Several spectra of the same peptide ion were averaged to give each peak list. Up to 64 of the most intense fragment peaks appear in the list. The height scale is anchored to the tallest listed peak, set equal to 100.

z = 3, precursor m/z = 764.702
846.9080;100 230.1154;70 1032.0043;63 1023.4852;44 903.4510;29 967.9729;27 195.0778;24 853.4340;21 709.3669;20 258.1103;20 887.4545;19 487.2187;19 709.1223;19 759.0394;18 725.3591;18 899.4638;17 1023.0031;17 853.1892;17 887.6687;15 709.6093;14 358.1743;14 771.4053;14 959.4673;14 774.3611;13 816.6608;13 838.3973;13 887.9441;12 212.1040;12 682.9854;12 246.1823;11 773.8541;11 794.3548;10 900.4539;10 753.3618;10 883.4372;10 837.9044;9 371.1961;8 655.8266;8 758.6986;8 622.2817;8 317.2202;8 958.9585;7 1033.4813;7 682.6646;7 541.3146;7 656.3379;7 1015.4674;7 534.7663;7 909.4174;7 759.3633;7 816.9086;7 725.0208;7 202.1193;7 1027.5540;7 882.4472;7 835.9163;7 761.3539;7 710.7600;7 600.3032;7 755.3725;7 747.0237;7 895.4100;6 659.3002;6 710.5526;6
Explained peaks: y2+ +VK = 246.1823 | y3+ +A = 317.2202 | y5+ +SH = 541.3146 | y7+ +TE = 771.4053 | y8+ +Q = 899.4638 | y9+ +K = 1027.5540 | y15++ = 846.9080 | y16++ +I = 903.4510 | y17++ +E = 967.9729 | y18++ +Q = 1032.0043 | b2+ +TQ = 230.1154 | b3+ +Q = 358.1743 | b4+ +E = 487.2187 | b5+ +I = 600.3032 | b13++ = 761.3539 | y15-H2O++ = 837.9044 | y15-NH3++ = 838.3973 | y17-H2O++ = 958.9585 | y17-NH3++ = 959.4673 | y18-H2O++ = 1023.0031 | y18-NH3++ = 1023.4852 | b2-H2O+ = 212.1040 | a2+ = 202.1193 | parent-H2O+++ = 758.6986 | internal-QE = 258.1103 | internal-QEI = 371.1961 | parent-H2O+++ iso1 = 759.0394 | parent-H2O+++ iso2 = 759.3633 | y8+ iso1 = 900.4539
Peptide call: TQQEIPNAETMKQTESHAVK with a sodium ion in place of a proton (+21.982 Da); the site is not settled - almost certain, 99%
From protein: Uridine phosphorylase (udp, P12758); Protein positions: 224-243; Species: Escherichia coli

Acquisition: The sample was obtained from Escherichia coli. Ions fragmented via HCD.